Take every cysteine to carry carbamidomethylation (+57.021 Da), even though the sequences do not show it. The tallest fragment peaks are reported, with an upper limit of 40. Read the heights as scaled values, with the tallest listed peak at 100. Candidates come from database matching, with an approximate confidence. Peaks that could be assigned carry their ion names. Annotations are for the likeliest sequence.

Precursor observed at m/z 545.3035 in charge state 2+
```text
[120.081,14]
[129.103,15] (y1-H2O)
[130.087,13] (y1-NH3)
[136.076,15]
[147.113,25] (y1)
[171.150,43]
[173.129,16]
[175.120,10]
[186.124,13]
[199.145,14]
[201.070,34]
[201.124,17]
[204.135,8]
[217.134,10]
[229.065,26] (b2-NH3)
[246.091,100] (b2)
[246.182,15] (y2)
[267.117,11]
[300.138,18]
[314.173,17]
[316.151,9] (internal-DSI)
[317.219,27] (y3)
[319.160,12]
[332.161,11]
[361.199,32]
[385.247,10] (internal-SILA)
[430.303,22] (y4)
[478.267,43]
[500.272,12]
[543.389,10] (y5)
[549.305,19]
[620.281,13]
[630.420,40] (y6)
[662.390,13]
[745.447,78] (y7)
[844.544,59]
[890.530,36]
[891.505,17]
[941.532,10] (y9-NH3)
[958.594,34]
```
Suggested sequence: MNVDSILAVK
Posterior probability: 99%
Modified residues: none | Bond coverage: 8 of 9 | Protein's organism: Homo sapiens

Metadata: Species of origin: Homo sapiens. The method of fragmentation was HCD.